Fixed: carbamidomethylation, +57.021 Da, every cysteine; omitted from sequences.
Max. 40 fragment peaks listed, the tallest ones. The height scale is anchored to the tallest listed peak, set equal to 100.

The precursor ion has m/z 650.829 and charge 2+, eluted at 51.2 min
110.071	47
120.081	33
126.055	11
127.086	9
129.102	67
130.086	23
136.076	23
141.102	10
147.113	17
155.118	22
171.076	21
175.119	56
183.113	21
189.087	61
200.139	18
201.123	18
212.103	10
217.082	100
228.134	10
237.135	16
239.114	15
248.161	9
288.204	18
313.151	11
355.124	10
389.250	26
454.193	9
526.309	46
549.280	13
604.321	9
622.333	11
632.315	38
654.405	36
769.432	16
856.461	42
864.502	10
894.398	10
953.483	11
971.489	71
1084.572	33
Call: SELDSDKHTIR (99%)
Mods: none; Chemical formula: C53H89N17O21; Explained intensity: 57%; Cleavages seen: 9 of 10; Protein: Filamin-C (FLNC, Q14315); Species: Homo sapiens; Neutral mass: 1299.643 Da; Order not fixed by the main ion series: S1-E2
Fragment matches: b2 217.082; y8 971.489; a2 189.087; y1 175.119; imm. H 110.071; y4 526.309; y7 856.461; y5 654.405; y9 1084.572; y3 389.250; y2 288.204; y6 769.432; int. HT 239.114; y8-18 953.483; b8-18 894.398

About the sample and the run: The sample comes from Homo sapiens. The sample: clinical group: histologically normal; time: adult; material: rectum; extract: basic reversed-phase peptide fractionation; method: basic reversed-phase fractionation, LTQ Orbitrap Elite; fraction: 23. Fragmentation used: HCD.